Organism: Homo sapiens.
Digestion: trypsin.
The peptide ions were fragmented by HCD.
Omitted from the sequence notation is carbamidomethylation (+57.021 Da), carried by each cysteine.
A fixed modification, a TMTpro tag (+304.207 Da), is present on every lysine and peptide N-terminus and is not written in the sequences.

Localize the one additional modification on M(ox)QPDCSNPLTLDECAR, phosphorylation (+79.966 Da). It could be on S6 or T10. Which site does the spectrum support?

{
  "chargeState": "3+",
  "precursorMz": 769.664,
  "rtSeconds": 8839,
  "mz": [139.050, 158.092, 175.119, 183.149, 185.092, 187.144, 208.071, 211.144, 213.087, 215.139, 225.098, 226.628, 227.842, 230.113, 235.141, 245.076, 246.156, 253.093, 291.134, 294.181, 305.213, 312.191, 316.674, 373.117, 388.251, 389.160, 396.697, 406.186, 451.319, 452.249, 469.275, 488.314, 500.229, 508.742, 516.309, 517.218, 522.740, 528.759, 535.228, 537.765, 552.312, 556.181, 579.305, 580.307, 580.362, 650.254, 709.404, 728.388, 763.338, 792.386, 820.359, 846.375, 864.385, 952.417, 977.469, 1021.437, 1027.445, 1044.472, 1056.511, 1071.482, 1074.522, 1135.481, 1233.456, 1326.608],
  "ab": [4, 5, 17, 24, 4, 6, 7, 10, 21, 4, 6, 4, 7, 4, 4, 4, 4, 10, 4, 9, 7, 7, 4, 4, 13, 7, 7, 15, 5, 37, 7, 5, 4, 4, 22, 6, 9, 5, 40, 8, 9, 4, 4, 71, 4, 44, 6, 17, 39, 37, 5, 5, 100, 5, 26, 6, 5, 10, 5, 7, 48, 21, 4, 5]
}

Fits S6, not T10: y7 at 864.385, y8 at 977.469 and y9 at 1074.522. Site = S6; peptide = M(ox)QPDCS(ph)NPLTLDECAR.

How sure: 99%
Explained peaks: 864.385 y7 | 580.307 b2 | 1074.522 y9 | 650.254 y5 | 535.228 y4 | 763.338 y6 | 452.249 b1 | 792.386 b4 | 977.469 y8 | 183.149 internal PL-CO | 516.309 b2-CH4SO | 213.087 internal PD | 1135.481 b7-H3PO4 | 175.119 y1 | 728.388 b4-CH4SO | 406.186 y3 | 211.144 internal PL | 294.181 internal PLT-H2O | 552.312 a2 | 537.765 y9(2+) | 312.191 internal PLT | 305.213 tag ion | 389.160 y3-NH3 | 187.144 internal LT-CO | 517.218 y4-H2O | 1021.437 b6-H3PO4 | 952.417 b5 | 846.375 y7-H2O | 158.092 y1-NH3 | 528.759 y9-H2O(2+) | 1056.511 y9-H2O | 373.117 internal PDC | 215.139 internal LT | 1233.456 b7 | 185.092 internal PD-CO | 245.076 internal DE | 246.156 y2